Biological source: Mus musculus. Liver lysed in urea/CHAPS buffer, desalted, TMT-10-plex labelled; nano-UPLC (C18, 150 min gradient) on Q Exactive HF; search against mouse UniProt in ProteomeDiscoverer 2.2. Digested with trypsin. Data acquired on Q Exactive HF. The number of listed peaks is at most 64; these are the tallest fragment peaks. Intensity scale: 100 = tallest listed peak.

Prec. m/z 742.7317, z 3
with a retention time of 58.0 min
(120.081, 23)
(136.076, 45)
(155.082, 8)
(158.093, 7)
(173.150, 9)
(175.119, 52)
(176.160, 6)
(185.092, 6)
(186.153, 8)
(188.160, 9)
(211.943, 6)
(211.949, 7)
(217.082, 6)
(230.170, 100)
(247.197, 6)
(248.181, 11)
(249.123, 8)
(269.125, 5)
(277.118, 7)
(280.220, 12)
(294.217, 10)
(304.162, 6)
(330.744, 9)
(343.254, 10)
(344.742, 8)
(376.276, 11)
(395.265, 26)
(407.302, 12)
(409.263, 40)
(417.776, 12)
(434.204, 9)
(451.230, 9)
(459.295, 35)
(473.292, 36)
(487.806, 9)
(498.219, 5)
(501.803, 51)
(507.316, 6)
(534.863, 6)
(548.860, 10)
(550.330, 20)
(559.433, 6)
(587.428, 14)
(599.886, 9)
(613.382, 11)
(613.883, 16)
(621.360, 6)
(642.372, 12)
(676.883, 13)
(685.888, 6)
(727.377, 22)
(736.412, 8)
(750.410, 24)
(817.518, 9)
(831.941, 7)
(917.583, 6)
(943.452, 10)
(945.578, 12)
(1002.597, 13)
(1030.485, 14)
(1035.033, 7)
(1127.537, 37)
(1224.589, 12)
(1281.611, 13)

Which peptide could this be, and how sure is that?
(tmt)-K(tmt)TEQGPPSSEYIFER - 99%

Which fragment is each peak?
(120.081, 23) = imm(F)
(136.076, 45) = imm(Y)
(155.082, 8) = int(GP)
(158.093, 7) = y1-17
(173.150, 9) = none
(175.119, 52) = y1
(176.160, 6) = none
(185.092, 6) = int(PS)
(186.153, 8) = none
(188.160, 9) = none
(211.943, 6) = none
(211.949, 7) = none
(217.082, 6) = int(SE)
(230.170, 100) = tag ion
(247.197, 6) = none
(248.181, 11) = none
(249.123, 8) = int(FE-28)
(269.125, 5) = none
(277.118, 7) = int(FE)
(280.220, 12) = none
(294.217, 10) = b1^2
(304.162, 6) = y2
(330.744, 9) = none
(343.254, 10) = none
(344.742, 8) = b2^2
(376.276, 11) = none
(395.265, 26) = none
(407.302, 12) = none
(409.263, 40) = b3^2
(417.776, 12) = none
(434.204, 9) = y3-17
(451.230, 9) = y3
(459.295, 35) = none
(473.292, 36) = b4^2
(487.806, 9) = none
(498.219, 5) = int(PPSSE)
(501.803, 51) = b5^2
(507.316, 6) = none
(534.863, 6) = none
(548.860, 10) = none
(550.330, 20) = b6^2
(559.433, 6) = a1
(587.428, 14) = b1
(599.886, 9) = none
(613.382, 11) = none
(613.883, 16) = none
(621.360, 6) = none
(642.372, 12) = b8^2
(676.883, 13) = b9-18^2
(685.888, 6) = b9^2
(727.377, 22) = y5
(736.412, 8) = none
(750.410, 24) = b10^2
(817.518, 9) = b3
(831.941, 7) = b11^2
(917.583, 6) = a4
(943.452, 10) = y7
(945.578, 12) = b4
(1002.597, 13) = b5
(1030.485, 14) = y8
(1035.033, 7) = none
(1127.537, 37) = y9
(1224.589, 12) = y10
(1281.611, 13) = y11

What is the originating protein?
Ornithine aminotransferase, mitochondrial (Oat, P29758), residues 32 to 46.